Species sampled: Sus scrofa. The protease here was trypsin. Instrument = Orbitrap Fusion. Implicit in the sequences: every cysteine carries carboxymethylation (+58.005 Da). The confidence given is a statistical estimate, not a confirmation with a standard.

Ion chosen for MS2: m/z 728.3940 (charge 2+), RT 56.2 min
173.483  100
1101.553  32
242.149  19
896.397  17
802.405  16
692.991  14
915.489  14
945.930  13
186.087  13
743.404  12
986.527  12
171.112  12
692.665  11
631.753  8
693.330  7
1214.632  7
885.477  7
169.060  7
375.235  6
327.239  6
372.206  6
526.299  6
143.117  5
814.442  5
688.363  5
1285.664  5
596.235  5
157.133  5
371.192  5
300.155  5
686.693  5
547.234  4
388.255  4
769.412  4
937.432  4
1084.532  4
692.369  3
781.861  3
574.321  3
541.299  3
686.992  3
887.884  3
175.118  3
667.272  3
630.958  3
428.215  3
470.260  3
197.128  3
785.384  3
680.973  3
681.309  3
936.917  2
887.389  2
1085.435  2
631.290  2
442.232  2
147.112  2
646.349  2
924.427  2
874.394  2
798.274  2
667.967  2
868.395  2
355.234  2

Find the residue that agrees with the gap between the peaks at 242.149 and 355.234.
The difference is 113.085, which corresponds to leucine or isoleucine (L/I), residue mass 113.084.

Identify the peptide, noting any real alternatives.
1. VAAIDALNNGELQK [secure]

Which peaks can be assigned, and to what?
143.117 (a2), 147.112 (y1), 171.112 (b2), 242.149 (b3), 300.155 (int(AID)), 327.239 (a4), 355.234 (b4), 371.192 (int(ELQ)), 388.255 (y3), 428.215 (int(GELQ)), 470.260 (b5), 541.299 (b6), 574.321 (y5), 688.363 (y6), 785.384 (y7-NH3), 802.405 (y7), 915.489 (y8), 986.527 (y9), 1084.532 (y10-NH3), 1101.553 (y10), 1214.632 (y11), 1285.664 (y12)

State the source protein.
ST13 Hsp70 interacting protein (A0A8D0VB36), residues 148 to 161; the same sequence is also encoded elsewhere (other genes: 4).

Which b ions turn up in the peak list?
b2, b3, b4, b5 and b6.

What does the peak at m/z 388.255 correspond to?
The signal at m/z 388.255 corresponds to y3, namely the last 3 residues (LQK), charge 1+.

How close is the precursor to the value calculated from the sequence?
The calculated m/z is 728.3937, so the error is +0.4 ppm.